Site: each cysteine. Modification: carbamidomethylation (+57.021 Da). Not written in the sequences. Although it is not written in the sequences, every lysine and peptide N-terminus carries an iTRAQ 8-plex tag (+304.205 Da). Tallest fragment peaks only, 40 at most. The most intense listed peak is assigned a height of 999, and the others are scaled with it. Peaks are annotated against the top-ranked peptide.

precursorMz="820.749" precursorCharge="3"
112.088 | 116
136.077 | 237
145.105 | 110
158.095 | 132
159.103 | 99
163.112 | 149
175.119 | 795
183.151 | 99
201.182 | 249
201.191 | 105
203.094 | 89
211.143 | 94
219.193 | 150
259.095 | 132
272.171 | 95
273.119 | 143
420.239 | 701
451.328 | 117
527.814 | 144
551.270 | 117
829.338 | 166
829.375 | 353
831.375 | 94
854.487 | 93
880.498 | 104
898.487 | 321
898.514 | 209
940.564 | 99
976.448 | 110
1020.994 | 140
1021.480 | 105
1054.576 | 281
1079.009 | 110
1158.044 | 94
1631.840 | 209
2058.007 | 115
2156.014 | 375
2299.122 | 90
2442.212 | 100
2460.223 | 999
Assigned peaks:
prec: 2460.223
y1: 175.119
b1: 420.239
b4: 829.375
y8: 898.487
Imm-Y: 136.077
y14: 1631.840
y9++: 527.814
y2-NH3: 273.119
y17++: 1020.994
y1-NH3: 158.095
b2: 551.270
Imm-R-NH3: 112.088
b15: 2058.007
b5: 976.448
y8-H2O: 880.498
internal PL-CO: 183.151
internal PL: 211.143
Top hit: DMYDFMALDRPSTPLIDR
Est. probability: 90%
Formula: C101[13C]7H170N27[15N]O33S2; Theoretical neutral mass: 2459.2132 Da; Backbone bonds with an ion: 8 of 17; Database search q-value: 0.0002; Order not fixed by the main ion series: Y3-D4, M6-D9, P11-L15, I16-D17

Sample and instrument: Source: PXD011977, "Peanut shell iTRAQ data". The biological material was derived from Arachis hypogaea. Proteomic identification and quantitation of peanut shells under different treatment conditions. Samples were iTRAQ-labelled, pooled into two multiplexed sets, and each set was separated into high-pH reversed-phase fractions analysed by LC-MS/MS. The sample: run type: fraction series; material: shell; extract: high-pH reversed-phase peptide fraction; itraq channels: mixed treatment conditions. The sample was digested using trypsin. Analysis was carried out on TripleTOF 5600.